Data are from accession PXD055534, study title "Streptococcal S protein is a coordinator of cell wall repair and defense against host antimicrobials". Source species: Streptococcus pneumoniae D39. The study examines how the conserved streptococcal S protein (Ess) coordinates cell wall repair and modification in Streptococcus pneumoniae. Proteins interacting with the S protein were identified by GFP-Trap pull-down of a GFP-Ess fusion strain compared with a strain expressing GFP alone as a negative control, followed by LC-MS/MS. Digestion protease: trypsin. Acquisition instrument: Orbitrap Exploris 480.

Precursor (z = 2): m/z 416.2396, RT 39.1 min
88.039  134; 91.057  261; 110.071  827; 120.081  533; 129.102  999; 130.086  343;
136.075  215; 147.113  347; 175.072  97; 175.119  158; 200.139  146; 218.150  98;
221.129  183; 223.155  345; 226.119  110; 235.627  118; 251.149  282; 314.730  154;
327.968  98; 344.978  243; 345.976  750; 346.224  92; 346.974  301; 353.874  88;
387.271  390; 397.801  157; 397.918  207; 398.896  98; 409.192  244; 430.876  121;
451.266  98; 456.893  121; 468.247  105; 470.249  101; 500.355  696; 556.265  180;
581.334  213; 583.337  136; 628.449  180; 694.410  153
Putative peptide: HLISYAK [0.99]
Chemical formula: C39H62N10O10
Theoretical neutral mass: 830.4650 Da
Matched intensity: 42%
Bond coverage: 6 of 6
Source protein: Cof family protein (SPD_1794, A0A0H2ZP04)
Organism: Streptococcus pneumoniae
Precursor neutral mass: 830.465 Da
Identified fragments: 129.102 -> y1-H2O, 110.071 -> imm(H), 147.113 -> y1, 223.155 -> a2, 130.086 -> y1-NH3, 251.149 -> b2, 136.075 -> imm(Y), 581.334 -> y5, 694.410 -> y6, 200.139 -> y2-H2O, 468.247 -> y4, 451.266 -> b4, 218.150 -> y2, 346.224 -> b3-H2O